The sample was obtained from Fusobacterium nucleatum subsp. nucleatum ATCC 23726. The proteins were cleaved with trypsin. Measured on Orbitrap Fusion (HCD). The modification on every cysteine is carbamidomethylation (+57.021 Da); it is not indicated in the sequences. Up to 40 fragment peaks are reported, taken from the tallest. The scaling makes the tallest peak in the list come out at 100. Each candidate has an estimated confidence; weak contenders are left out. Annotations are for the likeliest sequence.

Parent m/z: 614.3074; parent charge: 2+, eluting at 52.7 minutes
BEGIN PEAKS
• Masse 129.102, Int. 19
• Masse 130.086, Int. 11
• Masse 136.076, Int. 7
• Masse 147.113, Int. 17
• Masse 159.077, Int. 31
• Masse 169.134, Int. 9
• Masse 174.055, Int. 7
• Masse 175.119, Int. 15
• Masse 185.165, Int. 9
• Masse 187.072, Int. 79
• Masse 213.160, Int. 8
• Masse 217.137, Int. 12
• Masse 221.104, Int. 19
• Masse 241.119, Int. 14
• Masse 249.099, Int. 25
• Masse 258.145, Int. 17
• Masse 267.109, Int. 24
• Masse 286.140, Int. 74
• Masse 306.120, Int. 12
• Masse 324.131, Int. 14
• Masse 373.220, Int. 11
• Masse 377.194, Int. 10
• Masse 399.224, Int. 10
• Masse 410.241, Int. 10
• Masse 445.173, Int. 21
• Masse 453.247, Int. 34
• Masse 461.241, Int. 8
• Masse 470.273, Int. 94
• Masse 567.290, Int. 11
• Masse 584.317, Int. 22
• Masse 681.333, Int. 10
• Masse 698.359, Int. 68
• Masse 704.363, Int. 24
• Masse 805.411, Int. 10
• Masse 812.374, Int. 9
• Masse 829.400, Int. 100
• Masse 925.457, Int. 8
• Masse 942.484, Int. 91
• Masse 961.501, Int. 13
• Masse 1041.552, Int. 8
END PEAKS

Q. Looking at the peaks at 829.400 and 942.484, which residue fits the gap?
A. Observed difference: 113.084. Matching residue: leucine or isoleucine (L/I). Residue mass: 113.084.

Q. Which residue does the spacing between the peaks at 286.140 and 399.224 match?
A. The observed gap, 113.084, agrees with the residue mass of leucine or isoleucine (L/I), 113.084.

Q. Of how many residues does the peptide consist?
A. 11 amino acid residues.

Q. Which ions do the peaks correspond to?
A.
ion	m/z
y(7)	829.40
y(4)	470.27
y(8)	942.48
b(2)	187.07
b(3)	286.14
y(6)	698.36
y(4)-NH3	453.25
a(2)	159.08
y(5)	584.32
a(3)	258.15
y(1)	175.12
y(3)	373.22
y(5)-NH3	567.29
y(6)-NH3	681.33
b(4)	399.22
internal VL-CO	185.17
y(7)-NH3	812.37
y(9)	1041.55
y(8)-NH3	925.46
internal VL	213.16

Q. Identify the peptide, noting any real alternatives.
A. DAVLMNNPPTR (probable)

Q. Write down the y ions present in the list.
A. y1, y3, y4, y5, y6, y7, y8 and y9.

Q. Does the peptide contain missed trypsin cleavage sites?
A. None present.